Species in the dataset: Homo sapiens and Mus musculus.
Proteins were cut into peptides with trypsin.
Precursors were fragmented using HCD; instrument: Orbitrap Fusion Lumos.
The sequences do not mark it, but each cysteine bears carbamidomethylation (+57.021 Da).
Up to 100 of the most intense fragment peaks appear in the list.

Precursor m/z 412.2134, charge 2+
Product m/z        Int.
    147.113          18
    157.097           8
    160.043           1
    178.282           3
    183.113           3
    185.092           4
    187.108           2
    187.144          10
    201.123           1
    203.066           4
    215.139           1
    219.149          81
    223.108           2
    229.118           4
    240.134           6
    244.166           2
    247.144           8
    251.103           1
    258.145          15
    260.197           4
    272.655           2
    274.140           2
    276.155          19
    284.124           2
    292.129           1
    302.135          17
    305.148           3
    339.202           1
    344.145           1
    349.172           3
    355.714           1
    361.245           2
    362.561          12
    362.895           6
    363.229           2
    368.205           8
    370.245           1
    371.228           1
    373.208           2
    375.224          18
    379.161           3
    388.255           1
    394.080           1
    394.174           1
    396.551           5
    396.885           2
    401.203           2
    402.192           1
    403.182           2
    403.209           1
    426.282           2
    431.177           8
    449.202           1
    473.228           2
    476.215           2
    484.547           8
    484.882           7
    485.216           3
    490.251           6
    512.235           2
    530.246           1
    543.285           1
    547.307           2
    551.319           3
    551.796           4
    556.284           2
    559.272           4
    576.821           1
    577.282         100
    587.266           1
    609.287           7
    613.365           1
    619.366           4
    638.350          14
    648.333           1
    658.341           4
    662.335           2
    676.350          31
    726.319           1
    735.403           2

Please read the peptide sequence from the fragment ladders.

The precursor appears at m/z 412.2134 with charge 2+; its neutral mass is 822.412 Da.

y ions, from the C-terminus, starting at water plus a proton (19.018):
y1 147.113: +128.095 = K
y2 276.155: +129.042 = E
y3 375.224: +99.069 = V
y4 490.251: +115.027 = D
y5 577.282: +87.031 = S
y6 676.350: +99.068 = V
Delta (MH+ - last y): 147.07 = F

b series, N-terminal end first, starting from the mass of a proton (1.007):
b2 247.144: +246.137 = perhaps F + V (order unknown)
b4 449.202: +202.058 = perhaps A + M, or D + S (order unknown)
From the final b ion to the whole peptide (MH+ minus water): 356.21 = an unassigned stretch

The matching sequence is FVSDVEK, which has a calculated mass of 822.412 Da.

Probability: 0.99
Peak identities: 577.282 y5, 219.149 a2, 676.350 y6, 276.155 y2, 147.113 y1, 375.224 y3, 302.135 int VSD, 258.145 y2-H2O, 247.144 b2, 431.177 int SDVE, 490.251 y4, 229.118 int VE, 658.341 y6-H2O, 203.066 int SD, 559.272 y5-H2O, 187.108 int VS, 284.124 int VSD-H2O, 473.228 y4-NH3, 401.203 int VSDV, 344.145 int DVE, 449.202 b4, 403.209 parent-H2O(2+), 201.123 int VE-CO
Another precursor seems to contribute: SPSYQIK, charge 2, m/z 411.72; its peaks: 185.092 b2, 260.197 y2, 388.255 y3, 551.319 y4, 638.350 y5, 735.403 y6